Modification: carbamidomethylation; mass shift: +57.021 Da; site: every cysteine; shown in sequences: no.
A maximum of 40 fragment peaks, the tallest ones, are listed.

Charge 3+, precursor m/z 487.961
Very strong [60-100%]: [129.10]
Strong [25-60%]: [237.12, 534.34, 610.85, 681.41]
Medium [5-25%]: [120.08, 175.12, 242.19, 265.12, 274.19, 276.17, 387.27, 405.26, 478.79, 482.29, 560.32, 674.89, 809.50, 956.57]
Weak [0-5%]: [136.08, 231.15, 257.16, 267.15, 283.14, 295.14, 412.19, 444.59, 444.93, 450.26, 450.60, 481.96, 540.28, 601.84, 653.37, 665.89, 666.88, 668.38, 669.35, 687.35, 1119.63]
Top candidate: LKTYFKFFIVR, probability 99%
PTMs: none | Elemental formula: C75H112N16O14 | Intensity explained: 73% | Bonds covered: 10 of 10 | Source protein: Carbohydrate sulfotransferase 10 (CHST10, O43529) | Residues: 179-189 | Stretches of unproven order: none
Ion assignments: 175.12 y1+, 274.19 y2+, 387.27 y3+, 534.34 y4+, 681.41 y5+, 809.50 y6+, 405.26 y6++, 956.57 y7+, 478.79 y7++, 1119.63 y8+, 560.32 y8++, 610.85 y9++, 674.89 y10++, 450.26 y10+++, 242.19 b2+, 653.37 b5+, 257.16 y2-NH3+, 601.84 y9-H2O++, 665.89 y10-H2O++, 481.96 precursor-H2O+++, 237.12 int TY-CO, 265.12 int TY, 267.15 int FF-CO, 276.17 int FK, 295.14 int FF, 412.19 int TYF, 540.28 int KTYF, 120.08 immonium F, 136.08 immonium Y, 450.60 y10+++ isotope

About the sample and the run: Sampled organism(s): Homo sapiens. Proteins were cut into peptides with trypsin. Fragmentation | HCD.